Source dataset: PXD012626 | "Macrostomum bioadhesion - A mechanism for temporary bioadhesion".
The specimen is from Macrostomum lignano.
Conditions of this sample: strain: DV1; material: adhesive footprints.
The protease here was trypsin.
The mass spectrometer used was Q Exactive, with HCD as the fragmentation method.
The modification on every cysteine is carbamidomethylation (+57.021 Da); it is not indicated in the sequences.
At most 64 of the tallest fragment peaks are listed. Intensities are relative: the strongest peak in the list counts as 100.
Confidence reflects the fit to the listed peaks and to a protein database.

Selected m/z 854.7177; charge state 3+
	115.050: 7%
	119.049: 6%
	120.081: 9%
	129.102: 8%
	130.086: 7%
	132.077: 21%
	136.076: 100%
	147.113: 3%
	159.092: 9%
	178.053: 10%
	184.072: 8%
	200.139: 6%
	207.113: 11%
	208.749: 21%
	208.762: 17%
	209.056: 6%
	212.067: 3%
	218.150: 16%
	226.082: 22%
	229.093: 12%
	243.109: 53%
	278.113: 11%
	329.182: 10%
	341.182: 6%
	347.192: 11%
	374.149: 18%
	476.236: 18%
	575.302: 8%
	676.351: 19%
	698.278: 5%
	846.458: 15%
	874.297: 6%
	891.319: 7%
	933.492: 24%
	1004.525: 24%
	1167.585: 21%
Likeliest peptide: NQMCGGGWYNNLYASGITVEEAK - 0.99
Formula: C110H164N30O37S2
Calculated monoisotopic mass: 2561.1315 Da
Explained intensity: 78%
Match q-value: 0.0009
Precursor neutral mass: 2561.131 Da
Residues the ladder does not order: N1-Q2, C4-W8, Y9-L12, G16-I17
Peak assignments: Imm-Y 136.076; b2 243.109; y10 1004.525; y9 933.492; b2-NH3 226.082; y11 1167.585; y6 676.351; b3 374.149; y4 476.236; y2 218.150; y8 846.458; NN internal 229.093; y3 347.192; YN internal 278.113; y3-H2O 329.182; Imm-W 159.092; y5 575.302; y1-H2O 129.102; b8 891.319; GG internal 115.050; y1-NH3 130.086; b8-NH3 874.297; y2-H2O 200.139; y1 147.113